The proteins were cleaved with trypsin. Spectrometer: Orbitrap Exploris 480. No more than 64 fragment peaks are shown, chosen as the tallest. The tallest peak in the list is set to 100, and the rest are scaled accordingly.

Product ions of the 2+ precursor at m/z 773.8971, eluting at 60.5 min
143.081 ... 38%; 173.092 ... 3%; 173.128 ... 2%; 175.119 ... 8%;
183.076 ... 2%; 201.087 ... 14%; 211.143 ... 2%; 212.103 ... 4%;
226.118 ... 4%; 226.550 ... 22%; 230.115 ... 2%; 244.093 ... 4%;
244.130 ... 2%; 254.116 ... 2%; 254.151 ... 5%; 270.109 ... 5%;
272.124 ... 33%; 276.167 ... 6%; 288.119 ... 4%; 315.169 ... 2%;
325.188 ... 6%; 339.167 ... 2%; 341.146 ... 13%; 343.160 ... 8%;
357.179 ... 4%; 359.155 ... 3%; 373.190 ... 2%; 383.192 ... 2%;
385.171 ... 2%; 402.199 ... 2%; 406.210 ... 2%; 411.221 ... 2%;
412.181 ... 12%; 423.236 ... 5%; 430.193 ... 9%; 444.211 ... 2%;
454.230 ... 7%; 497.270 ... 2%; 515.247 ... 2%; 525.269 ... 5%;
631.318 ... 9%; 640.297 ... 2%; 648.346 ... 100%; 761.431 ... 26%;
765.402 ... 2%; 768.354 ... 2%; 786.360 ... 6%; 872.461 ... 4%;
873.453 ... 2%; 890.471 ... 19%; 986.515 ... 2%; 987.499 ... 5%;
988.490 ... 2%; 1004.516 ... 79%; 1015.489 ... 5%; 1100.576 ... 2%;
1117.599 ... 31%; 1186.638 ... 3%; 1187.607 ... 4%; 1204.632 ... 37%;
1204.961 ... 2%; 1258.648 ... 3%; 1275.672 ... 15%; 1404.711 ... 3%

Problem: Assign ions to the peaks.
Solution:
648.346 y5
1004.516 y8
143.081 b2
1204.632 y10
272.124 b3
1117.599 y9
761.431 y6
890.471 y7
1275.672 y11
201.087 internal AE
412.181 b5-H2O
430.193 b5
631.318 y5-NH3
175.119 y1
343.160 b4
454.230 internal NEIP
786.360 b8
276.167 y2
270.109 internal EAS-H2O
525.269 b6-H2O
423.236 y3
357.179 internal INE
226.118 internal PQ
244.093 internal NE
288.119 internal EAS
1187.607 y10-NH3
872.461 y7-H2O
359.155 internal AEAS
1258.648 y11-NH3
1404.711 y12
173.092 internal AE-CO
315.169 a4
244.130 a3
402.199 a5
1100.576 y9-NH3
768.354 b8-H2O
873.453 y7-NH3
254.116 b3-H2O
339.167 internal INE-H2O
406.210 y3-NH3
183.076 internal AE-H2O
640.297 b7-NH3
444.211 internal SINE
211.143 internal IP

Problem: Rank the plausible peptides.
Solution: AAEASINEIPQFTR
Probability correct: 99%

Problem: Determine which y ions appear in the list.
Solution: y1, y2, y3, y5, y6, y7, y8, y9, y10, y11 and y12.

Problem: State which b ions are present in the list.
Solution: b2, b3, b4, b5 and b8.

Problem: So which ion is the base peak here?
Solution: Ion y5 is the peak at m/z 648.346: the last 5 residues (PQFTR), charge 1+.

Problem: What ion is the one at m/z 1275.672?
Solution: m/z 1275.672 is due to y11, that is, the last 11 residues (ASINEIPQFTR), charge 1+.